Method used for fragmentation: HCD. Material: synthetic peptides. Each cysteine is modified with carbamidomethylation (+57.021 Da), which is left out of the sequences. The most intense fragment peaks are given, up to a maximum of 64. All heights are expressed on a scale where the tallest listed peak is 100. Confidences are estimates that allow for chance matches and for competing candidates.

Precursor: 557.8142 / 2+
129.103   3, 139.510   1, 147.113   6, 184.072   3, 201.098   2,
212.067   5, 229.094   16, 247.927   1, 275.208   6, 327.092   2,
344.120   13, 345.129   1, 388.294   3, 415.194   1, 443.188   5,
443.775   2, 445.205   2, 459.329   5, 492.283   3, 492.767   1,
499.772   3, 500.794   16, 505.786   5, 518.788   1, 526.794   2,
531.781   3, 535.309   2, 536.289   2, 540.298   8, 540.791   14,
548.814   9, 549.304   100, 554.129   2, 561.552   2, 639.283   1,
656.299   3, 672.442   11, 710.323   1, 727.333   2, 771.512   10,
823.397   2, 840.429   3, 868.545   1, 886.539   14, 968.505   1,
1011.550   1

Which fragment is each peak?
147.11 y1 | 275.21 y2 | 388.29 y3 | 459.33 y4 | 672.44 y6 | 771.51 y7 | 886.54 y8 | 443.78 y8^2+ | 500.79 y9^2+ | 229.09 b2 | 344.12 b3 | 443.19 b4 | 656.30 b6 | 727.33 b7 | 840.43 b8 | 968.51 b9 | 129.10 y1-18 | 492.28 y9-17^2+ | 212.07 b2-17 | 327.09 b3-17 | 639.28 b6-17 | 710.32 b7-17 | 823.40 b8-17 | 201.10 a2 | 415.19 a4 | 548.81 precursor-18^2+ | 549.30 precursor-17^2+

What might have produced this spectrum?
NNDVNVALKK
Estimated probability: 99%

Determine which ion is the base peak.
The signal at m/z 549.304 is annotated precursor-17^2+: the whole peptide after loss of ammonia.